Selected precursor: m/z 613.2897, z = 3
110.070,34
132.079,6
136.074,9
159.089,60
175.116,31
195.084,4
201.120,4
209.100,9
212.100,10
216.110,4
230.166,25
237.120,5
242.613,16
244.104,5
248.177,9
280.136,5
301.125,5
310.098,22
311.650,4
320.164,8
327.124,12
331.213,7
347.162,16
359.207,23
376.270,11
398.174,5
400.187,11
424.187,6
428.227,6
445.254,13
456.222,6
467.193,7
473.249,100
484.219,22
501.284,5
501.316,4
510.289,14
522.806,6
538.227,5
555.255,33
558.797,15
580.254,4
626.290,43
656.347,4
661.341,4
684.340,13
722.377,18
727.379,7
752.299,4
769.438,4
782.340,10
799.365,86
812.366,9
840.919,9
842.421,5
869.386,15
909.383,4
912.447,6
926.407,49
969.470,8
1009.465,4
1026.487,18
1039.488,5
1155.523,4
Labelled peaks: 110.070 (imm. H) | 159.089 (imm. W) | 175.116 (y1) | 195.084 (int HG) | 209.100 (int AH) | 212.100 (int NP) | 216.110 (int GW-CO) | 230.166 (cleaved tag) | 242.613 (y4²⁺) | 244.104 (int GW) | 280.136 (int AAH) | 301.125 (int GGW) | 327.124 (int PND) | 331.213 (a1) | 347.162 (y3) | 359.207 (b1) | 398.174 (y7-NH3²⁺) | 445.254 (a2) | 456.222 (b2-NH3) | 467.193 (y4-NH3) | 473.249 (b2) | 484.219 (y4) | 538.227 (y5-NH3) | 555.255 (y5) | 626.290 (y6) | 656.347 (a4) | 684.340 (b4) | 782.340 (b5-NH3) | 799.365 (b5) | 812.366 (y7) | 869.386 (y8) | 909.383 (y9-NH3) | 912.447 (b6) | 926.407 (y9) | 969.470 (b7) | 1009.465 (b8-NH3) | 1026.487 (b8) | 1039.488 (y10)
Candidates, best first:
1) (+229.16)-ENPNDLGGWAAHGDR 0.99
Elemental formula: C75[13C]4H117N24[15N]O26; Theoretical neutral mass: 1836.8706 Da; Error: -12.7 ppm; Bonds covered: 12 of 14; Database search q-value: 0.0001; Taxon: Mus musculus; Measured neutral mass: 1836.847 Da

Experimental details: Sample origin: Mus musculus. Sample conditions: run type: fraction series; material: striatum; mixed conditions: vehicle + L-dopa and sitagliptin + L-dopa; fraction: fraction 01. Enzyme used for proteolysis: trypsin. Instrument = Orbitrap Exploris 240; fragmentation = HCD.